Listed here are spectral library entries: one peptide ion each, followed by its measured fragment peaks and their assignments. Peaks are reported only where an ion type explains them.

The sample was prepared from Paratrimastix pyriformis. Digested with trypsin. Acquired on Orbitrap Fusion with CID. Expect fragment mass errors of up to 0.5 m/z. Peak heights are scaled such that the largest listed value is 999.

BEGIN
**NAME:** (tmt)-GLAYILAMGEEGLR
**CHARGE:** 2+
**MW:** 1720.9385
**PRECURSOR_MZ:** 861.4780
259.2 / 24 a1
287.3 / 150 b1
328.2 / 38 y3-NH3
345.3 / 223 y3
372.3 / 198 a2
400.3 / 320 b2
401.2 / 24 b2 iso1
443.3 / 51 a3
456.2 / 41 y4-H2O
471.3 / 445 b3
474.2 / 315 y4
603.3 / 41 y5
606.4 / 159 a4
634.3 / 729 b4
635.3 / 55 b4 iso1
643.3 / 44 y6-NH3
660.3 / 218 y6
719.5 / 123 a5
747.4 / 999 b5
748.6 / 89 b5 iso1
774.3 / 35 y7-NH3
791.3 / 241 y7
792.4 / 30 y7 iso1
832.5 / 70 a6
852.5 / 258 parent-H2O²⁺
931.7 / 583 b7
975.5 / 578 y9
976.4 / 156 y9 iso1
1062.8 / 308 b8
1088.8 / 526 y10
1119.7 / 84 b9
1248.8 / 334 b10
1251.8 / 493 y11
1252.6 / 102 y11 iso1
1323.0 / 556 y12
1349.9 / 28 a11
1377.9 / 277 b11
1434.8 / 88 b12
1435.9 / 142 y13
1520.0 / 28 a13
1548.0 / 85 b13
END
ID confidence: secure